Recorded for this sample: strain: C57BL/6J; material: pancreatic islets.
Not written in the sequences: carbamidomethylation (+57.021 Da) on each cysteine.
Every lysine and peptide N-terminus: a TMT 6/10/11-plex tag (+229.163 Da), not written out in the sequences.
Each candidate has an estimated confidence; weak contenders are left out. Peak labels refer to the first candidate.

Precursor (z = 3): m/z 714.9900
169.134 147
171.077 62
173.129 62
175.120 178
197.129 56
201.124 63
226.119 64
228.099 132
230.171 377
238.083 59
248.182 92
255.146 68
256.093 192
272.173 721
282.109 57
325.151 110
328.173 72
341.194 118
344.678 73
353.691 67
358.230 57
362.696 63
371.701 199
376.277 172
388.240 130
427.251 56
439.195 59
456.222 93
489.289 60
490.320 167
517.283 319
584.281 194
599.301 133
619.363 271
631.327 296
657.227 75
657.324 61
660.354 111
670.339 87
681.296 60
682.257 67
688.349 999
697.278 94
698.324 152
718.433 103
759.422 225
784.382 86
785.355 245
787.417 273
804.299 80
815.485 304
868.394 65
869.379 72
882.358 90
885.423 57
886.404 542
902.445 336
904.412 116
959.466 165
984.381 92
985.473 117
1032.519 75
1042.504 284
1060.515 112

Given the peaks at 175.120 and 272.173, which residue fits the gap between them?
The gap equals 97.053 and corresponds to proline (P), which has a residue mass of 97.053.

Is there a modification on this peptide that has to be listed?
Yes. The peptide carries the following: deamidation on N7 and phosphorylation on S17.

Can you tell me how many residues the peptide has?
19 residues.

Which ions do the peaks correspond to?
175.120: y(1) +R | 272.173: y(2) +P | 682.257: y(6) | 984.381: y(9) +TSN | 388.240: b(2) +GT | 517.283: b(3) +E | 631.327: b(4) +N | 688.349: b(5) +G | 787.417: b(6) +V | 902.445: b(7) +N(deam) | 959.466: b(8) +G | 1060.515: b(9) +T | 255.146: y(2)-NH3 | 341.194: y(3)-H3PO4 | 456.222: y(4)-H3PO4 | 584.281: y(6)-H3PO4 | 698.324: y(7)-H3PO4 | 785.355: y(8)-H3PO4 | 886.404: y(9)-H3PO4 | 985.473: y(10)-H3PO4 | 670.339: b(5)-H2O | 885.423: b(7)-NH3 | 1042.504: b(9)-H2O | 489.289: a(3) | 660.354: a(5) | 759.422: a(6) | 1032.519: a(9) | 173.129: internal-TV-CO | 201.124: internal-TV | 230.171: whole tag

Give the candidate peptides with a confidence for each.
GTENGVN(deam)GTVTSNGADS(ph)PR (99%)

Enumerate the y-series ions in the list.
y1, y2, y6 and y9.

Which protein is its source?
Translocating chain-associated membrane protein 1 (Tram1, Q91V04), residues 349 to 367.

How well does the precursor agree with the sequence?
The calculated m/z comes out at 714.9883, for an error of +2.4 ppm.

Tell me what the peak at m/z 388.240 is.
Assignment for m/z 388.240: b(2), i.e. the first 2 residues (GT), charge 1+.